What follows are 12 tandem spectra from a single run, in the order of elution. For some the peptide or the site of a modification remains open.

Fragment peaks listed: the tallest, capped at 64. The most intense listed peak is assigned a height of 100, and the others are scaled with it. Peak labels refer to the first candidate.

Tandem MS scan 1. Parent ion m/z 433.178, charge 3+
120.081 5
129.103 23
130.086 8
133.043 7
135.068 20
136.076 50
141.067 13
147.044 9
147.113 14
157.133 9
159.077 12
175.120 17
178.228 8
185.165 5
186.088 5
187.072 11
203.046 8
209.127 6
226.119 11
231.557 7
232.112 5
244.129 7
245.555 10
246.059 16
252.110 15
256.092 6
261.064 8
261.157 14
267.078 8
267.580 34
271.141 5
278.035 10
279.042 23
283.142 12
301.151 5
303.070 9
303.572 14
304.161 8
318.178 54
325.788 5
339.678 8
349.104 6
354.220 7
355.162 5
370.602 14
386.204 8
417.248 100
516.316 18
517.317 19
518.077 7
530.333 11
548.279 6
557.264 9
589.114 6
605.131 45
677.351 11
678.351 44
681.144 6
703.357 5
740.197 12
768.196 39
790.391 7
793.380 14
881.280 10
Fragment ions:
ion	m/z
y1	147.113
y2	261.157
y3	318.178
y4	417.248
y4++	209.127
y5	530.333
b2	252.110
b5	605.131
b5++	303.070
b6	768.196
b7	881.280
y1-H2O	129.103
y1-NH3	130.086
y2-NH3	244.129
y3-NH3	301.151
a6	740.197
int. GQ	186.088
int. VGN	271.141
imm(Y)	136.076
Putative IDs: {"NHGQDYLVGNK with an iron(III) ion in place of three protons (+52.911 Da) (unlocalised)": "90%"}

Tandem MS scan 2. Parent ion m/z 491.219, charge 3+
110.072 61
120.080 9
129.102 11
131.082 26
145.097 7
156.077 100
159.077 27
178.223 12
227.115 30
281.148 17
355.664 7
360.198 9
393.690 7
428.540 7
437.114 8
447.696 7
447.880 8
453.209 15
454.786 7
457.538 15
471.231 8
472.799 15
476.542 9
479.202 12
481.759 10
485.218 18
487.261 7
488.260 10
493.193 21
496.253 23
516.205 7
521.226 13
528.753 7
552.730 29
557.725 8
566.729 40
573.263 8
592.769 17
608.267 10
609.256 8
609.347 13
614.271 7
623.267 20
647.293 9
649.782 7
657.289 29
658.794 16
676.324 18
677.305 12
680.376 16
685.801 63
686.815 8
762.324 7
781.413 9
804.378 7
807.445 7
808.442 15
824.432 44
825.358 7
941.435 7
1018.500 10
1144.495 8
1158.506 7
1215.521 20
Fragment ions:
ion	m/z
y1	156.077
y2	227.115
y4	487.261
y5	647.293
y6	762.324
y9++	592.769
y10++	657.289
y11++	685.801
y11+++	457.538
b2	159.077
b5	573.263
b6++	355.664
b7	825.358
b8++	493.193
b9++	566.729
b10++	623.267
b11++	658.794
b9-H2O++	557.725
b10-H2O++	614.271
b11-H2O++	649.782
a2	131.082
prec-H2O+++	485.218
imm(H)	110.072
imm(F)	120.080
Putative IDs: {"TGEERHDC[Carbamidomethyl]FLAH": "99%"}
PTMs: carbamidomethylation on C8 | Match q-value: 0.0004 | Specificity: one end was not made by the enzyme

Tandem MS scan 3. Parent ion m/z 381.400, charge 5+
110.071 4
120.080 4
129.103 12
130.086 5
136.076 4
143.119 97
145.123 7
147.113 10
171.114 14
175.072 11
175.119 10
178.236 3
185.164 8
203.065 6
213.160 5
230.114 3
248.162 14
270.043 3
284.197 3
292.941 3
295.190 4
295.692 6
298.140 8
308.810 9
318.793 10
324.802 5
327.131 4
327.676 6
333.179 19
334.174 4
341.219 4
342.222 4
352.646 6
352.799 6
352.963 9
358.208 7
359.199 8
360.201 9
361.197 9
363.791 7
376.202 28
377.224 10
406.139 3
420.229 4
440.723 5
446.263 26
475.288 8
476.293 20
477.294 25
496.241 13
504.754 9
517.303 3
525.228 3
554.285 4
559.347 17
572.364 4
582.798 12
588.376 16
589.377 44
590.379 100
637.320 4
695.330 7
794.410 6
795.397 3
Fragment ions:
ion	m/z
y1	175.119
y5++	327.676
y6++	376.202
y7++	440.723
y8++	504.754
y9++	554.285
y10++	582.798
y5-NH3	637.320
y8-NH3++	496.241
imm(H)	110.071
Putative IDs: {"VC[Carbamidomethyl]GHLGLGVQEPHRGER via the M+2 peak": "90%"}
PTMs: carbamidomethylation on C2 | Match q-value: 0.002

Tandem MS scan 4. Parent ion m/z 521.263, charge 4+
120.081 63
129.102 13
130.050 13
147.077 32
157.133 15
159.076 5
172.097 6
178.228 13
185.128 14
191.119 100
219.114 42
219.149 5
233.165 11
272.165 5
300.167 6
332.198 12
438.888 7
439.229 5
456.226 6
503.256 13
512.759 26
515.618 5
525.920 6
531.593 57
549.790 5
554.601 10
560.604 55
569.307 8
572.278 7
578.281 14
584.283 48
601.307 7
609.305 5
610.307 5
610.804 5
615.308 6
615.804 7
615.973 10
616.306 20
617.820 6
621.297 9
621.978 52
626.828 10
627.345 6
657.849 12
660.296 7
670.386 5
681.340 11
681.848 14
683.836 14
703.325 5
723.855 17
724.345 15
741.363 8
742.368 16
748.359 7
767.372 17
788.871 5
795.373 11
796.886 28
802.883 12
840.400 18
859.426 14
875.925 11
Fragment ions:
ion	m/z
y1	147.077
y5	503.256
y10++	549.790
y11++	615.308
y12++	683.836
y12+++	456.226
y13++	748.359
y14++	796.886
y14+++	531.593
y15++	840.400
y15+++	560.604
y17+++	621.978
b2	219.114
b3	332.198
b16++	875.925
b16+++	584.283
y1-NH3	130.050
b6-H2O	569.307
a2	191.119
int. LA-CO	157.133
int. AS	159.076
int. LA	185.128
int. NGK	300.167
imm(F)	120.081
y11++ iso1	615.804
Putative IDs: {"AFLASPEHMNRPIN[Deamidated]GNGKQ": "85%", "AFLASPEHMN[Deamidated]RPINGNGKQ": "10%"}
The fragments leave the site open.
PTMs: deamidation on N14

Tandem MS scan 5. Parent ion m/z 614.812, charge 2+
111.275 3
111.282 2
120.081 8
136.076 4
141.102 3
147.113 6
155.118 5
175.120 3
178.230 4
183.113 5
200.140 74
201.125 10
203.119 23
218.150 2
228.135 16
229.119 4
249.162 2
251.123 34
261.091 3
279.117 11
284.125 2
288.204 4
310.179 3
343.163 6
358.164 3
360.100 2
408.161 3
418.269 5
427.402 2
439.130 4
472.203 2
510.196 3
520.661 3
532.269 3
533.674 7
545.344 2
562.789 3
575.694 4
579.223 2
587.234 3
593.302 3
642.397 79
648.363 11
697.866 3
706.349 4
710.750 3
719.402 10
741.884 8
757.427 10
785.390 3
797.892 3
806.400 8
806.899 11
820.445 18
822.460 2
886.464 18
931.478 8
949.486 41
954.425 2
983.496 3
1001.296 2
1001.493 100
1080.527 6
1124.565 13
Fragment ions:
ion	m/z
y1	175.120
y2	288.204
y5	545.344
y6	642.397
y7	757.427
y8	886.464
y9	1001.493
b2	228.135
b3	343.163
b4	472.203
b5	587.234
a2	200.140
int. TV-H2O	183.113
int. TV	201.125
int. ID	229.119
int. IDE	358.164
Putative IDs: {"NIDEDPGTVLR": "99%"}
PTMs: none | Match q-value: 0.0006 | Specificity: one end was not made by the enzyme

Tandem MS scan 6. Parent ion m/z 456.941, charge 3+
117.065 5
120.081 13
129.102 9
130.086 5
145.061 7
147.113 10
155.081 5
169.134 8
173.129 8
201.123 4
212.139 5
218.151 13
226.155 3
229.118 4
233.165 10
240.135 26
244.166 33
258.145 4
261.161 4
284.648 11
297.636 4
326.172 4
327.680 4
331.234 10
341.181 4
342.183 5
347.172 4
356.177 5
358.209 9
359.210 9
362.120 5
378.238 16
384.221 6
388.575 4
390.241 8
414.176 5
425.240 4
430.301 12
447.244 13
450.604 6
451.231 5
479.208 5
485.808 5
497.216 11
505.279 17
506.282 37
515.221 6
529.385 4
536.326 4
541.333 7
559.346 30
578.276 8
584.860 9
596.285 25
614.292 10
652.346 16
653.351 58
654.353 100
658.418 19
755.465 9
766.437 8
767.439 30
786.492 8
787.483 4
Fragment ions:
ion	m/z
y1	147.113
y4	529.385
y6	786.492
y8++	485.808
y9++	536.326
y10++	584.860
y10+++	390.241
y1-H2O	129.102
y1-NH3	130.086
b5-H2O	451.231
prec-H2O+++	450.604
Putative IDs: {"QAPTAIQELIRK via the M+1 peak": "90%"}
PTMs: none | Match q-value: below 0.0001

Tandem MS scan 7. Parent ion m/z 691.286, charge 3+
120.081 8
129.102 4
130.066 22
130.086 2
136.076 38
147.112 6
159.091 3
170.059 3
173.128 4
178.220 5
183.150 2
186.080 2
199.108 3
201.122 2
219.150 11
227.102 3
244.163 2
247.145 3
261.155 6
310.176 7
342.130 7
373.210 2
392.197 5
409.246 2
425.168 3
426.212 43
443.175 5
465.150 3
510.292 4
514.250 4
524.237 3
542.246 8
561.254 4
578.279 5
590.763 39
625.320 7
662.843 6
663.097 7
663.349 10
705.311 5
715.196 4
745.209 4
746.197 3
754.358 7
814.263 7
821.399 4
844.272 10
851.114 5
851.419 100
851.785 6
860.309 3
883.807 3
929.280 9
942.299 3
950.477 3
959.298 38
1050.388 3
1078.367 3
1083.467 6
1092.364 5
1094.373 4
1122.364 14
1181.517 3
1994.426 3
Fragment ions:
ion	m/z
y1	147.112
y2	310.176
y3	409.246
y4	510.292
y5	625.320
y6	754.358
y7	851.419
y7++	426.212
y8	950.477
b2	247.145
b6	745.209
b7	844.272
b8	959.298
b9	1122.364
y1-H2O	129.102
y1-NH3	130.086
a2	219.150
a9	1094.373
int. TV-CO	173.128
int. PE-CO	199.108
int. TV	201.122
int. PE	227.102
int. PED	342.130
int. PEDT	443.175
int. PEDTV	542.246
int. PEDTVY	705.311
imm(F)	120.081
imm(Y)	136.076
Putative IDs: {"FVQSDDVDYVPEDTVYK plus an iron(III) ion in place of three protons (+52.911 Da), site not determined": "90%"}

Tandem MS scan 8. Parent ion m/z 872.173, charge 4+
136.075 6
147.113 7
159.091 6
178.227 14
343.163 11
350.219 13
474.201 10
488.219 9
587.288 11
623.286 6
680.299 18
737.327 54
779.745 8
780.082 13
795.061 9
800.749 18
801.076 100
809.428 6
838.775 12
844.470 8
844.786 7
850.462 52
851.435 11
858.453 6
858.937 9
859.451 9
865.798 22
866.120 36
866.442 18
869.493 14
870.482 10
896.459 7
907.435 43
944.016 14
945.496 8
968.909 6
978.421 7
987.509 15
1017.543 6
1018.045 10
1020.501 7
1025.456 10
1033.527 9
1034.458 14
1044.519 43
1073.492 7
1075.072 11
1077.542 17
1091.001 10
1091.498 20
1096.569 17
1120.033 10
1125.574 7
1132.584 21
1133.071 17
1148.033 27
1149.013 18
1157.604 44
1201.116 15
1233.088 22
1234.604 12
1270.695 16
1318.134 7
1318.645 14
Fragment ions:
ion	m/z
y1	147.113
y7	680.299
y8	737.327
y10	907.435
y11	1020.501
y12	1077.542
y18++	809.428
b6	623.286
b10	1073.492
b19++	1034.458
b20++	1091.001
b22++	1148.033
b24++	1233.088
b26++	1318.134
b18-H2O++	968.909
b19-H2O++	1025.456
imm(Y)	136.075
b20++ iso1	1091.498
b26++ iso1	1318.645
Putative IDs: {"GHAELDTAFMYSDGRSESILGGLGLGLGGSGC[Carbamidomethyl]TAK via the M+1 peak": "90%"}
PTMs: carbamidomethylation on C32 | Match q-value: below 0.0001

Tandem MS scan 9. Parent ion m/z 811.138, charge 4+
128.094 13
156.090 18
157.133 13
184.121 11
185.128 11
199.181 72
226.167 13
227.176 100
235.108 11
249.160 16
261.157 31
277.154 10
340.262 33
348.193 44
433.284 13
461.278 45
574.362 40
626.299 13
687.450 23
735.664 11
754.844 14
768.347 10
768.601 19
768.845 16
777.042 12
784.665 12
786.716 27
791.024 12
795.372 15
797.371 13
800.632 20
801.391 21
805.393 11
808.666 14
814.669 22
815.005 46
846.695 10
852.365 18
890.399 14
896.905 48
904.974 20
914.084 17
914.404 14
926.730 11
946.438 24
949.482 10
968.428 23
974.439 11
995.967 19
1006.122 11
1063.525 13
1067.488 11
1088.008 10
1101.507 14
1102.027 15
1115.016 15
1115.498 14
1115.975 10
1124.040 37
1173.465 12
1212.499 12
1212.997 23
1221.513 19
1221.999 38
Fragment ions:
ion	m/z
y2	261.157
y15++	896.905
y16++	946.438
y17++	995.967
y21++	1221.513
y21+++	814.669
y22+++	852.365
b2	227.176
b3	340.262
b5	574.362
b6	687.450
y6-H2O	768.347
y21-H2O++	1212.499
y21-NH3++	1212.997
a2	199.181
int. IYA	348.193
int. LIYA	461.278
y21+++ iso1	815.005
Putative IDs: {"LLIYAILPDGEVVGDSARYEVEHC[Carbamidomethyl]LDNK with an iron(III) ion in place of three protons (+52.911 Da); the site is not settled": "40%"}

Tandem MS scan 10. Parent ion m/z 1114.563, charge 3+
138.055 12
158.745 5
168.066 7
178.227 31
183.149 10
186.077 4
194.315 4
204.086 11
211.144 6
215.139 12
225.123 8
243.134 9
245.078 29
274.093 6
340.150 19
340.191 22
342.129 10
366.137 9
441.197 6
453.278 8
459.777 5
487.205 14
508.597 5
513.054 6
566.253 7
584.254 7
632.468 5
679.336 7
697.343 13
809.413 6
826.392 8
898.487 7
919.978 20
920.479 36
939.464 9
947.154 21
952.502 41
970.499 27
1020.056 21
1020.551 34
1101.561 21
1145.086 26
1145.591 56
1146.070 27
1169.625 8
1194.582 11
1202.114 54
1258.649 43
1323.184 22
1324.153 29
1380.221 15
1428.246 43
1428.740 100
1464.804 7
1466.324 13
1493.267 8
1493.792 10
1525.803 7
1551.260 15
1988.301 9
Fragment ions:
ion	m/z
y7	898.487
y9	1169.625
y15++	919.978
y16++	970.499
y18++	1101.561
y19++	1145.086
y20++	1202.114
y21++	1258.649
y22++	1323.184
y24++	1428.246
b2	243.134
b4	487.205
b5	584.254
b6	697.343
b7	826.392
b8	939.464
b2-H2O	225.123
b3-H2O	340.150
b5-H2O	566.253
b6-H2O	679.336
a2	215.139
int. DEP	342.129
y15++ iso1	920.479
y19++ iso1	1145.591
y24++ iso1	1428.740
Putative IDs: {"ELDEPLELNSYVTPIC[Carbamidomethyl]IADRDYTNIFLK": "90%"}
PTMs: carbamidomethylation on C16 | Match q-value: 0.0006 | Specificity: one end was not made by the enzyme

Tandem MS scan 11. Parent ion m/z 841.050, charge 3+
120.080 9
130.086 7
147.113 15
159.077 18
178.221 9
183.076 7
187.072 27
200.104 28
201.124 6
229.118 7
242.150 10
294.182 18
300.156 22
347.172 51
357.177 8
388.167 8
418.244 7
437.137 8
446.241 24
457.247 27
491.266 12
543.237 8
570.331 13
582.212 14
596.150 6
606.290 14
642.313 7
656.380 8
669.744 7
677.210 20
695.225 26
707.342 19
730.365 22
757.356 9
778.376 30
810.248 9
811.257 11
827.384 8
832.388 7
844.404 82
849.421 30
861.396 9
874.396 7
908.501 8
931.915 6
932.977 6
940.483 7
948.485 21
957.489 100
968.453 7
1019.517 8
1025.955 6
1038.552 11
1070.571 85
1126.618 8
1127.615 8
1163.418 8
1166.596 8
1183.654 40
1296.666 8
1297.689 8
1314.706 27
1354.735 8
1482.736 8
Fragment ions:
ion	m/z
y1	147.113
y2	294.182
y3	457.247
y4	570.331
y5	730.365
y6	844.404
y7	957.489
y8	1070.571
y9	1183.654
y10	1314.706
b2	187.072
b3	300.156
b5	596.150
b6	695.225
b7	810.248
y1-NH3	130.086
y6-NH3	827.384
b6-H2O	677.210
a2	159.077
int. LQ	242.150
int. LNC[Carbamidomethyl]	388.167
imm(F)	120.080
Putative IDs: {"DALQDVDPATQMLLLNC[Carbamidomethyl]LYFK plus an iron(III) ion in place of three protons (+52.911 Da), site not determined": "90%"}

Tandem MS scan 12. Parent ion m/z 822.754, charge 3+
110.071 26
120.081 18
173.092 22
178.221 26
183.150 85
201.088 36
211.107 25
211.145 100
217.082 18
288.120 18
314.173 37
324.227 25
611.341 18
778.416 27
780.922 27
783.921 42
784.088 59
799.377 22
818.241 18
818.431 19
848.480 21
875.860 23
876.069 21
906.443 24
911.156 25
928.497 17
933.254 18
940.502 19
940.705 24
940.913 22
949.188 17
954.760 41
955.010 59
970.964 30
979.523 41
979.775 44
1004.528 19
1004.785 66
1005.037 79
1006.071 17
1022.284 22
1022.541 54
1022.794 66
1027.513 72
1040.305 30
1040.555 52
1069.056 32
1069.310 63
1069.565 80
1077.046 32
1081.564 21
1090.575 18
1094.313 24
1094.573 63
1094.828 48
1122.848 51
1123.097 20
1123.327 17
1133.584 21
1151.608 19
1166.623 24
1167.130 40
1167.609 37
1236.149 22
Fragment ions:
ion	m/z
y9	1094.573
y10	1151.608
y14++	799.377
y16++	906.443
y17++	970.964
y18++	1027.513
y19++	1077.046
y20++	1133.584
b2	201.088
b3	314.173
b10	1069.565
a2	173.092
imm(F)	120.081
Putative IDs: {"AELVLETLAEMDGLEDFLSKDK": "90%"}
PTMs: none | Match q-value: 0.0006 | Specificity: one end was not made by the enzyme

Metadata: The protease used was trypsin. Acquisition details: instrument Orbitrap Fusion Lumos, fragmentation HCD.